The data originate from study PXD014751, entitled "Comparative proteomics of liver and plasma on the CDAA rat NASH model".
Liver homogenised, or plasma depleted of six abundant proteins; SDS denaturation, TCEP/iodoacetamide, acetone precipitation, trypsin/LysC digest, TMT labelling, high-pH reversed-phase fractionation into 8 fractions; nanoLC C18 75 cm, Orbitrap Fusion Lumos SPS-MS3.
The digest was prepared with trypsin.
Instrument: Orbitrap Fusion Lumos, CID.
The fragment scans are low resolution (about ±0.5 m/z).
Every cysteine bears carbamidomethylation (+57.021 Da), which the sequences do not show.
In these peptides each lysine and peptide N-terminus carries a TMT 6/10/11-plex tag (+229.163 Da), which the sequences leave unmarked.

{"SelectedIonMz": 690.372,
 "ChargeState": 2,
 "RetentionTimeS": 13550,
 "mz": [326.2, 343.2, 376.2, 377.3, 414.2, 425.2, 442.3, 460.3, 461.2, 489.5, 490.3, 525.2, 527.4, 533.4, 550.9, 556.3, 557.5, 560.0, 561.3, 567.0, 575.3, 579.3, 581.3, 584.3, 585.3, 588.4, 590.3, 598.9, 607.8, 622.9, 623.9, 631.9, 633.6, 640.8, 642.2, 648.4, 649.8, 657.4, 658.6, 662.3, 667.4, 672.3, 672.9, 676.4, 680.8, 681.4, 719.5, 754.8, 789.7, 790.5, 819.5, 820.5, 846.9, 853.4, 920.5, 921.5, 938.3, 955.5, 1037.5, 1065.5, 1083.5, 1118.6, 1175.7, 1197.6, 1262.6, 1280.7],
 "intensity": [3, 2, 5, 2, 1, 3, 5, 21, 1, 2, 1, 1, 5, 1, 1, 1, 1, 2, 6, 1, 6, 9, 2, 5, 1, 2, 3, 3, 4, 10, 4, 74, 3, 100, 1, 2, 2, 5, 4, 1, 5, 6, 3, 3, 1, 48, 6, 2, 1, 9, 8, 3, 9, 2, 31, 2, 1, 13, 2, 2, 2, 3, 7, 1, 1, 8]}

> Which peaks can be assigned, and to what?
460.3 y(4), 561.3 y(5) +T, 343.2 b(1) +I, 527.4 b(3) +AL, 819.5 b(5) +YE, 920.5 b(6) +T, 1118.6 b(8) +PT, 1175.7 b(9) +G, 442.3 y(4)-H2O, 672.3 y(6)-H2O, 681.4 p-H2O^2, 461.2 y(4) M+1, 820.5 b(5) M+1, 921.5 b(6) M+1

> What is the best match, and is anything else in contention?
IALYETPTGW
Confidence: 0.99
Next best: nothing close

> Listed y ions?
y4 and y5.